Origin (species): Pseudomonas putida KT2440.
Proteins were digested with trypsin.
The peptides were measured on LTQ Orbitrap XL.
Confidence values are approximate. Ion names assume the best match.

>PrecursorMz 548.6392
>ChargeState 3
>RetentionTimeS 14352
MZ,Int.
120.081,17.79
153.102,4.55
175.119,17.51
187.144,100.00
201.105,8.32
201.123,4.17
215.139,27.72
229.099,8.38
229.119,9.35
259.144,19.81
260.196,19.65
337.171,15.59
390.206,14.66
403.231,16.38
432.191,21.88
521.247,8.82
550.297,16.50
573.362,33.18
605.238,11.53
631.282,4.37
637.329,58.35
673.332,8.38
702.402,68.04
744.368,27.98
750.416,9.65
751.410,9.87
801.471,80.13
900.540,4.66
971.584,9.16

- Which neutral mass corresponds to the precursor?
  It comes to 1642.896 Da, via (m/z − 1.00728) × 3.

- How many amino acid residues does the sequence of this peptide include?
  Length: 15 residues.

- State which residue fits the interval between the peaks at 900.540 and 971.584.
  A residue mass of 71.037, that of alanine (A), matches the observed gap of 71.044.

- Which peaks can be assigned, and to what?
  260.196,y(2) +LK
573.362,y(5) +ALE
702.402,y(6) +E
801.471,y(7) +V
900.540,y(8) +V
971.584,y(9) +A
215.139,b(2) +IT
432.191,b(4) +GC[Carbamidomethyl]
673.332,b(6) +IQ
744.368,b(7) +A
187.144,a(2)
201.123,VE-CO internal
229.119,VE internal

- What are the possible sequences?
  ITGC[Carbamidomethyl]IQAVVEALELK
Conf.: 0.99

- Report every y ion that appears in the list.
  y2, y5, y6, y7, y8 and y9.

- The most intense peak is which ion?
  Ion: a(2). m/z: 187.144. Corresponds to the first 2 residues (IT), charge 1+, minus CO.

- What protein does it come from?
  Glutamate--tRNA ligase (gltX, Q88LF6), residues 416 to 430.